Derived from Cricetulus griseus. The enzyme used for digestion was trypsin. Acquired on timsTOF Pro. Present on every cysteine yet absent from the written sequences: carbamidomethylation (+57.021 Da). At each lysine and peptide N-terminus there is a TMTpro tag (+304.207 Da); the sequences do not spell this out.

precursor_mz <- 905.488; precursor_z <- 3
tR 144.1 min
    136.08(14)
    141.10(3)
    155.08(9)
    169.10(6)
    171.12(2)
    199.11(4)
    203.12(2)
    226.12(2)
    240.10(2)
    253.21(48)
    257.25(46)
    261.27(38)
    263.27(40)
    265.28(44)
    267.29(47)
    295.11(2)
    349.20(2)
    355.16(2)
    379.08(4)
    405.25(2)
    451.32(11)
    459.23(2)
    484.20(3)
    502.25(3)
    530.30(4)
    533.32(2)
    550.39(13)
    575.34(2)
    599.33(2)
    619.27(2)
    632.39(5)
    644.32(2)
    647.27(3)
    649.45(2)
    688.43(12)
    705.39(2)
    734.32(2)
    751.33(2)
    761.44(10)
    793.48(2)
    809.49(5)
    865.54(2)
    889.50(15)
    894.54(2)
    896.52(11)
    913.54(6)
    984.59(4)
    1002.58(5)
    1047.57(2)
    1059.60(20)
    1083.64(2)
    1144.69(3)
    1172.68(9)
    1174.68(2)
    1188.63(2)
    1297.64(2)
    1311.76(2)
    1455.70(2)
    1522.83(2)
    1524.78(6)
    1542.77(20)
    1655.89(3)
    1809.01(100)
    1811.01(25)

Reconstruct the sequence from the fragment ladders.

Since the precursor at m/z 905.488 has charge 3+, its neutral mass is 2713.442 Da.

Reading from the C-terminal end, the y series starts at water plus a proton (19.018):
y1 451.32: +432.30 = K(+304.21)
y2 550.39: +99.07 = V
y3 649.45: +99.06 = V
y4 809.49: +160.04 = C(+57.02)
y5 896.52: +87.03 = S
y7 1188.63: +292.11 = a gap that fits E + Y (order open)
y ion 1542.77: +354.14 = an unassigned stretch
MH+ minus the last y ion: 1171.68 = an unassigned stretch

b series read N-terminus first; origin at a proton (1.007):
b2 533.32: +532.31 = a gap that fits D + L/I, or E + V, or M + P, or N + N, after taking off the terminal +304.21 (order open)
b3 632.39: +99.07 = V
b4 761.44: +129.05 = E
b5 889.50: +128.06 = Q
b6 1002.58: +113.08 = L/I
b7 1059.60: +57.02 = G
b8 1172.68: +113.08 = L/I
b ion 1655.89: +483.21 = an unassigned stretch

Between the cleavages of b 1655.89 and y 1188.63, by the precursor mass: 129.06 = E
Between the cleavages of b 1655.89 and y 896.52, by the precursor mass: 163.05 = Y

That gives (532.31 Da)VEQLGL(354.14 Da)EYSCVVK; these steps do not settle the rest. L is written for L/I.

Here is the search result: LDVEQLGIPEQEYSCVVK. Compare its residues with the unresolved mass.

(+304.21)-LD weighs 532.318, for the gap of 532.31.
PEQ weighs 354.154, for the gap of 354.14.
Whole peptide: calculated 2713.449 Da, measured 2713.442.

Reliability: confident
Ion assignments: [(451.32, "y1"), (550.39, "y2"), (649.45, "y3"), (809.49, "y4"), (405.25, "y4++"), (896.52, "y5"), (530.30, "y6++"), (1188.63, "y7"), (1542.77, "y10"), (533.32, "b2"), (632.39, "b3"), (761.44, "b4"), (889.50, "b5"), (1002.58, "b6"), (1059.60, "b7"), (1172.68, "b8"), (1655.89, "b12"), (1524.78, "y10-H2O"), (1144.69, "a8"), (355.16, "int. PEQ"), (484.20, "int. PEQE"), (647.27, "int. PEQEY"), (136.08, "imm. Y")]